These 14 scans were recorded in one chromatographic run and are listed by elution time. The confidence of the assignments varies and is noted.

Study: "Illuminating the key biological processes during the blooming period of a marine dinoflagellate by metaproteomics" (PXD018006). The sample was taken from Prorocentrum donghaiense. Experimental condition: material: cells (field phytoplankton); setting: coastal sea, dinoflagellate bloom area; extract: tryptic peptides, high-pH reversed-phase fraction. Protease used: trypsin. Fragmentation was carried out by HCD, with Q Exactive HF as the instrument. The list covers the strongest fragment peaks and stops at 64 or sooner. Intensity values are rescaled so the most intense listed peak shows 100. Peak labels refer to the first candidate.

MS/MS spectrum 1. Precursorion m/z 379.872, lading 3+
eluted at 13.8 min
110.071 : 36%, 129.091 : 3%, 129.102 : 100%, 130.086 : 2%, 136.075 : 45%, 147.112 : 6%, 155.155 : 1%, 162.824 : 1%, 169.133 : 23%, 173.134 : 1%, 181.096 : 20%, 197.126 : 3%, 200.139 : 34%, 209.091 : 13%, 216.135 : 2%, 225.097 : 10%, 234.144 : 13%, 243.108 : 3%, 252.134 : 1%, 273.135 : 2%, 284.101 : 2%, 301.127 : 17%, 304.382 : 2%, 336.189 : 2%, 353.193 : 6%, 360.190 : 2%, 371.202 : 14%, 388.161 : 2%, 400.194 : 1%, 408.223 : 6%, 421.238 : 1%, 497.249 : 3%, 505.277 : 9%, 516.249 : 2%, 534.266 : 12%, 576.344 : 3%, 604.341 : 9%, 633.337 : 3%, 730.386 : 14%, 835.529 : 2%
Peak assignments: no assignments
Best hit: unknown

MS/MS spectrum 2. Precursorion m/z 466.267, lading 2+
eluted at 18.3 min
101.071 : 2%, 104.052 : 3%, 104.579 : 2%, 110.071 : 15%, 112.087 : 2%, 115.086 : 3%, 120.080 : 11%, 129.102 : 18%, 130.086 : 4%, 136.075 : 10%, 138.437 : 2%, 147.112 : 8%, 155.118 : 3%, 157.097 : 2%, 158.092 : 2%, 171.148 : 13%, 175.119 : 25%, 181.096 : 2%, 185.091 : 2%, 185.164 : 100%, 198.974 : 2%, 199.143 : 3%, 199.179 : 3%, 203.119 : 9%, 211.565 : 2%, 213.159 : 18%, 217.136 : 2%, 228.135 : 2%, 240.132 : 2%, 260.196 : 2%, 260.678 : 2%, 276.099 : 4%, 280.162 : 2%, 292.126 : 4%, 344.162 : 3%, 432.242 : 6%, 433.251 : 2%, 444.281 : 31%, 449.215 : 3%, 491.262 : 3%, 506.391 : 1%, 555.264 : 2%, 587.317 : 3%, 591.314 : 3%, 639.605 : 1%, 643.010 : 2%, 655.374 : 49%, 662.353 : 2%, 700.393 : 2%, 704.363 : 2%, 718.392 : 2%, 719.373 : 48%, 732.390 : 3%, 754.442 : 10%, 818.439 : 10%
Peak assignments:
147.11 → y1 +K
260.20 → y2 +I
444.28 → y4 +PS
591.31 → y5 +M(+15.99)
662.35 → y6 +A
719.37 → y7 +G
818.44 → y8 +V
213.16 → b2 +IV
129.10 → y1-H2O
130.09 → y1-NH3
655.37 → y7-CH4SO
754.44 → y8-CH4SO
185.16 → a2
157.10 → int(VG)
185.09 → int(PS)
228.14 → int(VGA)
276.10 → int(GAM(+15.99))
104.05 → Imm-M
Best hit: IVGAM(+15.99)PSIK (secure, 98%)

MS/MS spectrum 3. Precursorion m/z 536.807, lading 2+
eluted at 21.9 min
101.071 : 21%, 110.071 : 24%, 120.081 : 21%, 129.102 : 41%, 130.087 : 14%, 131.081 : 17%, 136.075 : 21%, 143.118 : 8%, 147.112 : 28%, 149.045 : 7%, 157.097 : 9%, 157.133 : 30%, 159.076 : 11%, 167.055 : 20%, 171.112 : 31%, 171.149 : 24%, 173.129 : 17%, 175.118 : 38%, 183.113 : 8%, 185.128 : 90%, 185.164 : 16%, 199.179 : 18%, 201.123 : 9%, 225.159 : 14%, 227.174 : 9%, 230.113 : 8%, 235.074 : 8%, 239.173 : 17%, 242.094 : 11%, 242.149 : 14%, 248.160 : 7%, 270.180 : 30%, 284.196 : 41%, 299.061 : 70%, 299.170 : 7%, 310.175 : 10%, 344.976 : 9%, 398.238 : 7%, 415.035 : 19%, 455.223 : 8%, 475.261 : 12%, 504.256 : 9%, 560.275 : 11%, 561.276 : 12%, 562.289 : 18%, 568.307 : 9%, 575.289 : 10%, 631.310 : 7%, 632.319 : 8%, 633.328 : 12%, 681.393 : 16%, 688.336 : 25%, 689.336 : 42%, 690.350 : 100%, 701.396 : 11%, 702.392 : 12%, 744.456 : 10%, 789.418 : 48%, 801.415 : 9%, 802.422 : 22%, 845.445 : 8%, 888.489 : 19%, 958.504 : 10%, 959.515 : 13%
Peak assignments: no assignments
Best hit: unassigned

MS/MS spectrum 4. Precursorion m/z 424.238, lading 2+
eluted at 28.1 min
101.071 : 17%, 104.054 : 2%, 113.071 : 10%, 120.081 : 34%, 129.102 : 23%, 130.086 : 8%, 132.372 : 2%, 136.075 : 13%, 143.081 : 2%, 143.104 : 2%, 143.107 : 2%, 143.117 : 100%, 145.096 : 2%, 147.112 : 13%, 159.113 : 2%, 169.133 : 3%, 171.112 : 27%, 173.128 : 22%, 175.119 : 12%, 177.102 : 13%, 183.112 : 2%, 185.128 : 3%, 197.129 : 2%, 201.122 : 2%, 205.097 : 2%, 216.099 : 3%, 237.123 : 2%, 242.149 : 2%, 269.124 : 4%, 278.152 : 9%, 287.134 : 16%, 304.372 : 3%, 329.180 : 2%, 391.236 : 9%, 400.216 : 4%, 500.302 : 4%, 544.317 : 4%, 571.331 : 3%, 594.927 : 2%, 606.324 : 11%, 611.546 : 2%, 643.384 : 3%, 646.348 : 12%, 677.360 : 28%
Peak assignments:
147.11 → y1 +K
278.15 → y2 +M
391.24 → y3 +L
606.32 → y5 +SQ
677.36 → y6 +A
171.11 → b2 +GL
242.15 → b3 +A
329.18 → b4 +S
129.10 → y1-H2O
130.09 → y1-NH3
143.12 → a2
185.13 → int(LA)
216.10 → int(SQ)
269.12 → int(ASQ-H2O)
287.13 → int(ASQ)
400.22 → int(LASQ)
101.07 → Imm-Q
104.05 → Imm-M
Best hit: GLASQLMK (probable, 90%)

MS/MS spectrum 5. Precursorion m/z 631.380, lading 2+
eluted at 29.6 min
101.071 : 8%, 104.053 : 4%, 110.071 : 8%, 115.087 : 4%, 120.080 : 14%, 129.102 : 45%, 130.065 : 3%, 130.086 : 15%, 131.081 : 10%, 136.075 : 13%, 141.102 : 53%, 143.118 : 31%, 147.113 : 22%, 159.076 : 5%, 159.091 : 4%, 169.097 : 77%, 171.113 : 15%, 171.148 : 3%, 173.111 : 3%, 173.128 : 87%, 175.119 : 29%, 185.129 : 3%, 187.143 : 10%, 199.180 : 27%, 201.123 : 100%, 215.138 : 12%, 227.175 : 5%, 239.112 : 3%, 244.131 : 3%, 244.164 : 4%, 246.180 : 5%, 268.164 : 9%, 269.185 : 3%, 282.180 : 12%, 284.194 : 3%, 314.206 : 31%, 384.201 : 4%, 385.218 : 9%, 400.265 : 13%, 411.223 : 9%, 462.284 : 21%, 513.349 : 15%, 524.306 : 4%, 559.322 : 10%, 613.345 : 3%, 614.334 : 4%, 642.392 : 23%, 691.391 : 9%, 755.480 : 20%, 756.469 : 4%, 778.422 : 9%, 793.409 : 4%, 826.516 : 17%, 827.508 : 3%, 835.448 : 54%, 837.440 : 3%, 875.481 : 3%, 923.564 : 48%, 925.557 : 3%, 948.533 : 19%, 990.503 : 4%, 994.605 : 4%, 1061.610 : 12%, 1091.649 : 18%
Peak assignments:
175.12 → y1 +R
400.27 → y3 +PK
513.35 → y4 +I
642.39 → y5 +E
755.48 → y6 +L
826.52 → y7 +A
923.56 → y8 +P
462.28 → y8++
994.61 → y9 +A
1091.65 → y10 +P
171.11 → b2 +AV
268.16 → b3 +P
143.12 → a2
282.18 → int(PAL)
411.22 → int(PALE)
524.31 → int(PALEI)
Best hit: AVPAPALEIPKR (probable, 90%)

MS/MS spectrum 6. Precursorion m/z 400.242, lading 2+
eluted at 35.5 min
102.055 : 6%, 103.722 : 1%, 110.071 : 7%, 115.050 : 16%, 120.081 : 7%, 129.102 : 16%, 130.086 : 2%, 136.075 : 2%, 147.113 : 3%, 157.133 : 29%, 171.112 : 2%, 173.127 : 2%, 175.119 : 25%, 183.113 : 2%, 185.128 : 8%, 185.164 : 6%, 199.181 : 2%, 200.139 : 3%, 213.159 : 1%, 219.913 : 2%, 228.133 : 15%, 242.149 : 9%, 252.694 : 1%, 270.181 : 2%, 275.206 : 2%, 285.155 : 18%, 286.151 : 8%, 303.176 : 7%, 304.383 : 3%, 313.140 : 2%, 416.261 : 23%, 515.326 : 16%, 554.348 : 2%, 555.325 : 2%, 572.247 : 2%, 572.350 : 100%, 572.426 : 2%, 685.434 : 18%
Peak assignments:
175.12 → y1 +R
303.18 → y2 +Q
515.33 → y4 +IV
572.35 → y5 +G
685.43 → y6 +L
228.13 → b2 +NL
285.16 → b3 +G
286.15 → y2-NH3
555.33 → y5-NH3
200.14 → a2
171.11 → int(LG)
185.16 → int(IV-CO)
213.16 → int(IV)
270.18 → int(GIV)
Best hit: NLGIVQR (probable, 85%); or another sequence or form (outside chance, 15%)

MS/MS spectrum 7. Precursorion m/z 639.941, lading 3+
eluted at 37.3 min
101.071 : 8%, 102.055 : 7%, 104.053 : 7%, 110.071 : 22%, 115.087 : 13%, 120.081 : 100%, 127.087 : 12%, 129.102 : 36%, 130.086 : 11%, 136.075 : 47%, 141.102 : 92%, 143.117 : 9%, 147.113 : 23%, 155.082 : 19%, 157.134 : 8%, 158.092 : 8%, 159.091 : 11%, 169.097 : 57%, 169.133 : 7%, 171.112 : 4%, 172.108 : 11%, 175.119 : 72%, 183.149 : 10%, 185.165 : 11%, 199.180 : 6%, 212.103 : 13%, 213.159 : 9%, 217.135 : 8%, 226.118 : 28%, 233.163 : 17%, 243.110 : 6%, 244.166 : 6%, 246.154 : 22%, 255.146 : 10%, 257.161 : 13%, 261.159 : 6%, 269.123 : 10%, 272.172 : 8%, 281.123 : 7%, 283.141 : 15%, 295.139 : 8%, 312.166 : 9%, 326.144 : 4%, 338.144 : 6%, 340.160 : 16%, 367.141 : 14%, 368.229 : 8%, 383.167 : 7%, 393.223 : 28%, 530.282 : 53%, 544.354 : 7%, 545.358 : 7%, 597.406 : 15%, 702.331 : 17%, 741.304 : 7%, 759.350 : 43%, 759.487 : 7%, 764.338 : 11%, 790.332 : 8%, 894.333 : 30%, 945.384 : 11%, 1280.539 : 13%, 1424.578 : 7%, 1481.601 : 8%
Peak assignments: no assignments
Best hit: not identified

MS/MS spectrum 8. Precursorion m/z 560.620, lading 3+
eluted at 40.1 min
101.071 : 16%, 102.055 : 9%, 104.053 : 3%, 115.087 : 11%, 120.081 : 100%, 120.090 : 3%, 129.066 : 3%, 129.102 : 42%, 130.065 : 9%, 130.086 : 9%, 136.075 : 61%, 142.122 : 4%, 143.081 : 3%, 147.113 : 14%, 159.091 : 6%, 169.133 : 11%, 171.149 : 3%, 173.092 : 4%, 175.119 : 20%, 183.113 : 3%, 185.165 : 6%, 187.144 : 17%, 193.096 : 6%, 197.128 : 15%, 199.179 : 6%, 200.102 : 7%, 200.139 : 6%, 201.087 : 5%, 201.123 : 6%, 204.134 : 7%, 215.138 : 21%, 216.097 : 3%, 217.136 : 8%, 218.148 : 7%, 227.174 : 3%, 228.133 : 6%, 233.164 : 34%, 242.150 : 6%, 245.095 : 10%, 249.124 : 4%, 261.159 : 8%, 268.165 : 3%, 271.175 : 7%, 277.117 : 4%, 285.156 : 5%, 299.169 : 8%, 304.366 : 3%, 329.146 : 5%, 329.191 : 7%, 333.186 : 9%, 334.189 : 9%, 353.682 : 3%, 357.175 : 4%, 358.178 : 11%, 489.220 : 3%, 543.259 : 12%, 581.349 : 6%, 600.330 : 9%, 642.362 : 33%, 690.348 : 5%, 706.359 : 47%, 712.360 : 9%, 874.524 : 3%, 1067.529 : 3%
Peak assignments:
147.11 → y1 +K
218.15 → y2 +A
706.36 → y6
353.68 → y6++
143.08 → b2 +AA
200.10 → b3 +G
299.17 → b4 +V
712.36 → b8
129.10 → y1-H2O
130.09 → y1-NH3
200.14 → y2-H2O
201.12 → y2-NH3
642.36 → y6-CH4SO
115.09 → a2
271.18 → a4
228.13 → int(AGV)
285.16 → int(GVQ)
357.18 → int(QVE)
358.18 → int(PM(+15.99)L)
489.22 → int(PM(+15.99)LM)
101.07 → Imm-Q
102.06 → Imm-E
104.05 → Imm-M
136.08 → Imm-Y
Best hit: AAGVQVEGYVPM(+15.99)LMAK (favoured, 75%); or AAGVQVEGYVPMLM(+15.99)AK (outside chance, 15%)

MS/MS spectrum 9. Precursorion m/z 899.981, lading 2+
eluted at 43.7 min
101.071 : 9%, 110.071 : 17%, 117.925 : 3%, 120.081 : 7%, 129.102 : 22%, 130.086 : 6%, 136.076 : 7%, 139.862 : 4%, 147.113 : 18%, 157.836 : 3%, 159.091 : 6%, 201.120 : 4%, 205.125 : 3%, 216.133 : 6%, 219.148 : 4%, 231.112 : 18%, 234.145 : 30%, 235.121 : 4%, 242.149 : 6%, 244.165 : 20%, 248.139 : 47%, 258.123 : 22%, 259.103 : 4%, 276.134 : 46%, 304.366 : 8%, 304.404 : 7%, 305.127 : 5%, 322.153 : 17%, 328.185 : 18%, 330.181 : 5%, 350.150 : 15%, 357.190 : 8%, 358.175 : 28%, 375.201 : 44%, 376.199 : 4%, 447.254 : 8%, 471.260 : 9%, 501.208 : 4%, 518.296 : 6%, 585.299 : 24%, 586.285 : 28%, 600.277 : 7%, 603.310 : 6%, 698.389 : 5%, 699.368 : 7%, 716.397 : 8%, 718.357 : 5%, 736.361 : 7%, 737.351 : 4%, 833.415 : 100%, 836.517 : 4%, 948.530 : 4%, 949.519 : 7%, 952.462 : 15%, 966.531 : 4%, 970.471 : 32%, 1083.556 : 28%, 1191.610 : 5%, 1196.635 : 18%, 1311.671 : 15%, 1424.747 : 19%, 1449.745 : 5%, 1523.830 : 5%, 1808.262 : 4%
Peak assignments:
147.11 → y1 +K
234.15 → y2 +S
447.25 → y4 +NV
518.30 → y5 +A
736.36 → y7 +SM
833.42 → y8 +P
970.47 → y9 +H
1083.56 → y10 +I
1196.64 → y11 +I
1311.67 → y12 +D
1424.75 → y13 +L
1523.83 → y14 +V
276.13 → b2 +QF
375.20 → b3 +V
603.31 → b5 +LD
716.40 → b6 +I
966.53 → b8 +IH
129.10 → y1-H2O
130.09 → y1-NH3
216.13 → y2-H2O
718.36 → y7-H2O
952.46 → y9-H2O
258.12 → b2-H2O
259.10 → b2-NH3
357.19 → b3-H2O
358.18 → b3-NH3
471.26 → b4-NH3
585.30 → b5-H2O
586.29 → b5-NH3
698.39 → b6-H2O
699.37 → b6-NH3
948.53 → b8-H2O
949.52 → b8-NH3
101.07 → a1
248.14 → a2
328.19 → int(VLD)
501.21 → int(PSMAN)
600.28 → int(PSMANV)
110.07 → Imm-H
120.08 → Imm-F
Best hit: QFVLDIIHPSMANVSK (secure, 99%)

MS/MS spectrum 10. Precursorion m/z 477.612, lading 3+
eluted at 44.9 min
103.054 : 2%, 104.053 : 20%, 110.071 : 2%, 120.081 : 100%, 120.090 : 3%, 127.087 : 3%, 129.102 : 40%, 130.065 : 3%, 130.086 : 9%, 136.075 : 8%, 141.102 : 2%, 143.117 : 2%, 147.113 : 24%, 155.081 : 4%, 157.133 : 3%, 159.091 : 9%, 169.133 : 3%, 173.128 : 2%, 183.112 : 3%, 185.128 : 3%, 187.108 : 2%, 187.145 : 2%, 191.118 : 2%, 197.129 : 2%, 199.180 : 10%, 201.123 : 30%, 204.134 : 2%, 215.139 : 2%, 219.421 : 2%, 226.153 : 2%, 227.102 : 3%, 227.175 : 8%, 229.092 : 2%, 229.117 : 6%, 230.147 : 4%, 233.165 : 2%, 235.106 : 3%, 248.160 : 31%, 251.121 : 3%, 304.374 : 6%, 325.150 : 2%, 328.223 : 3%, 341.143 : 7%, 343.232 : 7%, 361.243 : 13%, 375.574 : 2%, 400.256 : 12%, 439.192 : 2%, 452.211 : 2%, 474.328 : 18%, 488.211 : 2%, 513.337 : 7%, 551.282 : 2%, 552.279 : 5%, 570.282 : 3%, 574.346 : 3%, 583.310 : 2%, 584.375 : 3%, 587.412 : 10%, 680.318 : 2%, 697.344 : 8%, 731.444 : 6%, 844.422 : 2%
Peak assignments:
147.11 → y1 +K
248.16 → y2 +T
361.24 → y3 +L
474.33 → y4 +L
587.41 → y5 +L
229.12 → b2 +DL
583.31 → b5 +KPE
697.34 → b6 +N
844.42 → b7 +F
129.10 → y1-H2O
130.09 → y1-NH3
230.15 → y2-H2O
343.23 → y3-H2O
680.32 → b6-NH3
201.12 → a2
187.15 → int(LT-CO)
197.13 → int(LT-H2O)
199.18 → int(LL-CO)
215.14 → int(LT)
226.15 → int(KP)
227.10 → int(PE)
227.18 → int(LL)
328.22 → int(LLT)
341.14 → int(PEN)
488.21 → int(PENF)
120.08 → Imm-F
Best hit: DLKPENFLLLTK (secure, 99%)

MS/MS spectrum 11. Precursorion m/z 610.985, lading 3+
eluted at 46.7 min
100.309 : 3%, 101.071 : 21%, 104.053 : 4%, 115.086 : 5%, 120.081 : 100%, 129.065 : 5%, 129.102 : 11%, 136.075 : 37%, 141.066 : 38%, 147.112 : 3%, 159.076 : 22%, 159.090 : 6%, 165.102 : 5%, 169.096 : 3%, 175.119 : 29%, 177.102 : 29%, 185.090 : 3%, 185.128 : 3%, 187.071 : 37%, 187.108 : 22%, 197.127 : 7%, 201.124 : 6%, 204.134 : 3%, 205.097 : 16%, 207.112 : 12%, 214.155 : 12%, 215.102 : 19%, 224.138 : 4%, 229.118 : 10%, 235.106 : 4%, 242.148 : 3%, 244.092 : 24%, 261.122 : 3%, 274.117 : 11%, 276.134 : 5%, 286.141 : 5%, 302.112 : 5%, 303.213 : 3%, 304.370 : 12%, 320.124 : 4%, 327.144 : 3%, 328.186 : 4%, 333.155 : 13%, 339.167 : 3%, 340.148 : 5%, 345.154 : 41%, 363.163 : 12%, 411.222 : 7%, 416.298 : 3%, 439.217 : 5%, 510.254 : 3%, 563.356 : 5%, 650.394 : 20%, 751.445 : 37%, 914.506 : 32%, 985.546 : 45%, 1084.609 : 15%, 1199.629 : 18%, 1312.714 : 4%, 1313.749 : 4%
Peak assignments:
175.12 → y1 +R
303.21 → y2 +K
416.30 → y3 +L
563.36 → y4 +F
650.39 → y5 +S
751.45 → y6 +T
914.51 → y7 +Y
985.55 → y8 +A
1084.61 → y9 +V
1199.63 → y10 +D
1312.71 → y11 +I
187.07 → b2 +AD
244.09 → b3 +G
159.08 → a2
177.10 → int(GF-CO)
187.11 → int(DV-CO)
201.12 → int(ID-CO)
205.10 → int(GF)
207.11 → int(AY-CO)
214.16 → int(QI-CO)
215.10 → int(DV)
229.12 → int(ID)
235.11 → int(AY)
242.15 → int(QI)
276.13 → int(FQ)
286.14 → int(DVA)
320.12 → int(DGF)
328.19 → int(IDV)
333.16 → int(GFQ)
101.07 → Imm-Q
120.08 → Imm-F
136.08 → Imm-Y
Best hit: ADGFQIDVAYTSFLKR (secure, 99%)

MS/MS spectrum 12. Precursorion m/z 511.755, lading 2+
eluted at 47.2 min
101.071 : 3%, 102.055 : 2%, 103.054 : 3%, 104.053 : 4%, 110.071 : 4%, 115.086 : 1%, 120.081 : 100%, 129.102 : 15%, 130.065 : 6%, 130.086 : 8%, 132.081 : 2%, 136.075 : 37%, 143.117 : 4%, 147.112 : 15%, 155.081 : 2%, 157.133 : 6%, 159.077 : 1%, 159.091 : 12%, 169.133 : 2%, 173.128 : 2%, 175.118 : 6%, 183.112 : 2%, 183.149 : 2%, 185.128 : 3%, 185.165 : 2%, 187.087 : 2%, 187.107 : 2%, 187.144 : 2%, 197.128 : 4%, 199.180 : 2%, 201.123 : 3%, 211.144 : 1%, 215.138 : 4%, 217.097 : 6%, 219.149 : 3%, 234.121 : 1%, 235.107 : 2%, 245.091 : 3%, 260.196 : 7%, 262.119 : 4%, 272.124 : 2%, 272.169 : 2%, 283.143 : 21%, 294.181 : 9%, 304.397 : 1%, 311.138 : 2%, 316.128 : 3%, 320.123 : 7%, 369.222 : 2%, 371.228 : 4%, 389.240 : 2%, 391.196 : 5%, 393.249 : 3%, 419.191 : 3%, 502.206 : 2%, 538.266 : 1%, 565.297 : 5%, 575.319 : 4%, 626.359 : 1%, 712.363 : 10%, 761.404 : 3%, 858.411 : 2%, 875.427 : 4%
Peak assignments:
147.11 → y1 +K
294.18 → y2 +F
393.25 → y3 +V
565.30 → y5 +GD
712.36 → y6 +F
875.43 → y7 +Y
311.14 → b2 +FY
129.10 → y1-H2O
130.09 → y1-NH3
283.14 → a2
272.12 → int(GDV)
320.12 → int(FGD)
419.19 → int(FGDV)
120.08 → Imm-F
136.08 → Imm-Y
Best hit: FYFGDVFK (probable, 85%); or another sequence or form (outside chance, 15%)

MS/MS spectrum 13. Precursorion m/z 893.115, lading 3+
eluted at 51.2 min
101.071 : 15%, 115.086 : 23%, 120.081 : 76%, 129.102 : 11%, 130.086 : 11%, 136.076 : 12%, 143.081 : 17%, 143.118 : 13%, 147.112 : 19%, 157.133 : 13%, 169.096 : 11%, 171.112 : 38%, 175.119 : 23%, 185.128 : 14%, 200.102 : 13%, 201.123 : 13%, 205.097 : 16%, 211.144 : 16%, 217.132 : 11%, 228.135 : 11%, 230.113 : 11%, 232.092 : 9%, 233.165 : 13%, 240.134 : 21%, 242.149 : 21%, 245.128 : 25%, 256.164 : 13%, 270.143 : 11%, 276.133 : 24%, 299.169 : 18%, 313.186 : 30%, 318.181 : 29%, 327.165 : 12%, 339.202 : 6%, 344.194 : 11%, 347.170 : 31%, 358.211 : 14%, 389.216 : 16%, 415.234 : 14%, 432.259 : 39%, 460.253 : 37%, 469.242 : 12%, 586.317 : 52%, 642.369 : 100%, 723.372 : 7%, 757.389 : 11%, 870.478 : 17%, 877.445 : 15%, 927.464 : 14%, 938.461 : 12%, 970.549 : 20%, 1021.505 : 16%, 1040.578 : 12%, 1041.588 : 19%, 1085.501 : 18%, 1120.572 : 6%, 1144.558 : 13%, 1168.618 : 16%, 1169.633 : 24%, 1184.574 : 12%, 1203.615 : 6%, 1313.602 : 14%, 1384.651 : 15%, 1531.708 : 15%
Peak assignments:
147.11 → y1 +K
586.32 → y5
723.37 → y6 +H
938.46 → y8 +TN
1085.50 → y9 +M(+15.99)
1184.57 → y10 +V
1313.60 → y11 +E
1384.65 → y12 +A
1531.71 → y13 +F
143.08 → b2 +AA
256.16 → b3 +L
313.19 → b4 +G
460.25 → b5 +F
129.10 → y1-H2O
130.09 → y1-NH3
1021.51 → y9-CH4SO
1120.57 → y10-CH4SO
642.37 → b7-H2O
115.09 → a2
432.26 → a5
230.11 → int(TGA)
232.09 → int(SGS)
242.15 → int(ALG)
276.13 → int(GAF)
318.18 → int(LGF)
347.17 → int(GAFA)
389.22 → int(ALGF)
101.07 → Imm-Q
120.08 → Imm-F
Best hit: AALGFISGSLTGAFAEVM(+15.99)TNHPDQVK (secure, 99%)

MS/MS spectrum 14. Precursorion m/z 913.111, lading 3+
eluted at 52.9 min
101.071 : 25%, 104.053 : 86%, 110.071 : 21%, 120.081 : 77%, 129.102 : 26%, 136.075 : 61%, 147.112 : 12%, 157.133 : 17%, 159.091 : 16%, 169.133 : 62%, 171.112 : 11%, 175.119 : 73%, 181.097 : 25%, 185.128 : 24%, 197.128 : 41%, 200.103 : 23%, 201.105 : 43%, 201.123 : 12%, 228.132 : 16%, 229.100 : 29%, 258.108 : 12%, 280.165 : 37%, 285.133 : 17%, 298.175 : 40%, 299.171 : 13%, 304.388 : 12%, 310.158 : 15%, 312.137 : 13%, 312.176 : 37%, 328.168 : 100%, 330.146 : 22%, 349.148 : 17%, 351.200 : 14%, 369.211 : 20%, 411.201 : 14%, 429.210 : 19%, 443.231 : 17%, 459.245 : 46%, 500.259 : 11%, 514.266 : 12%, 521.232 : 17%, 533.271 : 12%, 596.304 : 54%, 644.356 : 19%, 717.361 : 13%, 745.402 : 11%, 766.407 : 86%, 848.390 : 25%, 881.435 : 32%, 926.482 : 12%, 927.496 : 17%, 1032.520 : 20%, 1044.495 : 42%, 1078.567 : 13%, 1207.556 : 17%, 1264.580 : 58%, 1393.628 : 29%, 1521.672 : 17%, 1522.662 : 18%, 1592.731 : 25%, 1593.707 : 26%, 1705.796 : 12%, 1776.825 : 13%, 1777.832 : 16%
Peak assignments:
175.12 → y1 +R
312.18 → y2 +H
459.25 → y3 +F
596.30 → y4 +H
766.41 → y6 +GI
881.44 → y7 +D
1044.50 → y8 +Y
1207.56 → y9 +Y
1264.58 → y10 +G
1393.63 → y11 +E
1521.67 → y12 +Q
1592.73 → y13 +A
1705.80 → y14 +L
1776.83 → y15 +A
229.10 → b2 +MP
328.17 → b3 +V
429.21 → b4 +T
500.26 → b5 +A
848.39 → b8 +SNF
1032.52 → b10 +IA
310.16 → b3-H2O
411.20 → b4-H2O
201.11 → a2
157.13 → int(IA-CO)
169.13 → int(PV-CO)
171.11 → int(GI)
185.13 → int(IA)
197.13 → int(PV)
200.10 → int(AQ)
201.12 → int(VT)
258.11 → int(QE)
280.17 → int(PVT-H2O)
285.13 → int(HF)
298.18 → int(PVT)
349.15 → int(SNF)
369.21 → int(PVTA)
101.07 → Imm-Q
104.05 → Imm-M
110.07 → Imm-H
120.08 → Imm-F
136.08 → Imm-Y
1777.83 → y15 isotope
Best hit: MPVTASNFIALAQEGYYDGIHFHR (secure, 99%)